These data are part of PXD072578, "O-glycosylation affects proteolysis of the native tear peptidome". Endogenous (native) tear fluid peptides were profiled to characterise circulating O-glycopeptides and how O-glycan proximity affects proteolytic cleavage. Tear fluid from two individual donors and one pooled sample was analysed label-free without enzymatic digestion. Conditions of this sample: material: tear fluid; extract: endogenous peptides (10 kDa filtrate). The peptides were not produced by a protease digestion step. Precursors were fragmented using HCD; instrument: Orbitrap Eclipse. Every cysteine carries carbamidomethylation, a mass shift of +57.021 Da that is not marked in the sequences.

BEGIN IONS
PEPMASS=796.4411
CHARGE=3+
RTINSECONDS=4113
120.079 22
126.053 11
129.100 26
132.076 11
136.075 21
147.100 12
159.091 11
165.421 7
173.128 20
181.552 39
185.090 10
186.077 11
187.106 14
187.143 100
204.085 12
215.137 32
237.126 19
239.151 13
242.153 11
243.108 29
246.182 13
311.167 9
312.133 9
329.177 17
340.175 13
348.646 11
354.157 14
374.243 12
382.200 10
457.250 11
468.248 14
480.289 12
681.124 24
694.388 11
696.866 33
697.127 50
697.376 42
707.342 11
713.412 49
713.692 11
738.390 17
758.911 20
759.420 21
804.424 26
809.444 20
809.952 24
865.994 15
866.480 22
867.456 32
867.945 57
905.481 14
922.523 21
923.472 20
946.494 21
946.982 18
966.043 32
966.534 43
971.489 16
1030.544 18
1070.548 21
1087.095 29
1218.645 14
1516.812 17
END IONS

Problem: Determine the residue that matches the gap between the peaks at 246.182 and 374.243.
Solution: The peaks are 128.061 apart, matching glutamine (Q) with residue mass 128.059.

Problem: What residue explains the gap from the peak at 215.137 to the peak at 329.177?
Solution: The difference is 114.040, which corresponds to asparagine (N), residue mass 114.043.

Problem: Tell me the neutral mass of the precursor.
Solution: Neutral mass: 2386.301 Da; formula: (m/z − 1.00728) × 3.

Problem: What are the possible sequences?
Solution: TINQSLLTPLHVEIDPEIQKV
ID confidence: 99%

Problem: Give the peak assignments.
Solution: 187.143: a2 | 713.412: y6 | 215.137: b2 | 966.043: y17++ | 1087.095: y19++ | 809.952: y14++ 13C | 922.523: y16++ | 758.911: y13++ | 809.444: y14++ | 1516.812: y13 | 329.177: b3 | 865.994: y15++ | 246.182: y2 | 374.243: y3 | 457.250: b4 | 311.167: b3-H2O

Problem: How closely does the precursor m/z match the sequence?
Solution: Calc. m/z 796.4442, error -3.9 ppm.